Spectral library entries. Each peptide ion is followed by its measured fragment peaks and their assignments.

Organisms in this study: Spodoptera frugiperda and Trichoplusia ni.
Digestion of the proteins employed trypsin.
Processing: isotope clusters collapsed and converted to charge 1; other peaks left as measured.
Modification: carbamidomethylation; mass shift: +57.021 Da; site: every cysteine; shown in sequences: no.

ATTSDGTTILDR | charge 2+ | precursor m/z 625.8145
890.457, 100 y8
175.119, 95 y1
110.072, 86
977.489, 81 y9
775.431, 76 y7
129.102, 50
147.113, 46
145.097, 40 a2
173.092, 40 b2
136.076, 35
256.130, 35 b3-H2O
185.165, 32
130.086, 32
1078.538, 31 y10
403.230, 31 y3
155.081, 30 b2-H2O
617.364, 30 y5
310.176, 24
213.160, 24
161.092, 23 internal TS-CO
182.081, 23
835.407, 22
561.303, 21
718.411, 21 y6
187.144, 21 internal TI-CO
185.092, 21 internal TT-H2O
120.081, 20
516.314, 20 y4
171.076, 19 internal TS-H2O
189.087, 17 internal TS
959.476, 17 y9-H2O
235.120, 16
1143.568, 15
215.139, 15 internal TI
872.448, 14 y8-H2O
127.087, 13
873.438, 13 y8-NH3
143.082, 13
1060.527, 13 y10-H2O
1042.518, 12
238.118, 12
559.301, 12
203.103, 10 internal TT
853.421, 10
158.092, 10 y1-NH3
333.177, 10
116.071, 10
290.145, 10 y2
213.087, 10
210.124, 10
248.161, 9
183.056, 9
157.097, 9
244.093, 9
226.118, 8
298.139, 8
267.115, 8
959.484, 8
318.127, 8
219.113, 8
343.161, 8 b4-H2O
608.321, 8
723.343, 8
145.061, 8
Match confidence: 0.99

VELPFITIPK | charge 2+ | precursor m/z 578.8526
229.118, 100 b2
201.123, 66 a2
441.250, 47
815.502, 42 y7
244.166, 39 y2
685.329, 34
885.446, 33
245.128, 29
554.334, 27
459.259, 25 internal PFIT
784.398, 23
358.212, 22 internal LPF
120.081, 19 imm F
175.119, 15
217.133, 15
159.076, 13
129.102, 12 y1-H2O
572.341, 11 internal PFITI
147.113, 10 y1
272.160, 9
485.250, 9
215.139, 9
718.451, 9 y6
355.198, 8
136.076, 8
614.292, 8
226.155, 7 y2-H2O
183.149, 6
173.129, 6
183.113, 6
571.381, 6 y5
197.129, 6
305.160, 5
458.296, 5 y4
254.149, 5
544.349, 5
171.113, 5
357.250, 5 y3
110.072, 5
330.216, 4
131.082, 4
130.086, 4 y1-NH3
211.144, 4
468.225, 4
344.197, 4 internal FIT-H2O
143.118, 4
187.144, 3
158.092, 3
373.208, 3
415.233, 3
310.212, 3
227.140, 3 y2-NH3
362.208, 3 internal FIT
841.419, 3
342.202, 3 b3
526.339, 3
199.181, 2
294.181, 2
243.133, 2
283.144, 2
322.186, 2
300.156, 2
169.134, 2
431.267, 2
Match confidence: 0.99